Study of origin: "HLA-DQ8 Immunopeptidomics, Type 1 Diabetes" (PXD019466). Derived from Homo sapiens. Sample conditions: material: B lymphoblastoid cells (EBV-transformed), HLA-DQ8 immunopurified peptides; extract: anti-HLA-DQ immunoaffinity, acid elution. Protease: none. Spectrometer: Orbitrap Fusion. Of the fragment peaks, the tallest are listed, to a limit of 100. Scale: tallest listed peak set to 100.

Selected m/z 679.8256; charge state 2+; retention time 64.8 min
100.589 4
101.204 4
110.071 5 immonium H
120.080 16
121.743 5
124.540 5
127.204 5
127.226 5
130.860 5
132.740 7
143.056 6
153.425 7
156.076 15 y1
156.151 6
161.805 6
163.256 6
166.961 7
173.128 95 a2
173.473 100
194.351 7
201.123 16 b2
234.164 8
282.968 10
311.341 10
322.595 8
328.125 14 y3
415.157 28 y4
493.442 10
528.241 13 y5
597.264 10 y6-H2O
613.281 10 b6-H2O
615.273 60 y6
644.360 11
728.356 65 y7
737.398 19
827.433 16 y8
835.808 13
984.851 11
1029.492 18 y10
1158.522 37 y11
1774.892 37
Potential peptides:
- SIEDSVISLSGDH: 99%
PTMs: none; Monoisotopic mass: 1357.6361 Da; Precursor error: +0.4 ppm; Cleavages seen: 9 of 12; Protein: Superoxide dismutase [Cu-Zn] (SOD1, P00441); Stretches of unproven order: S1-I2, D4-S5, G11-D12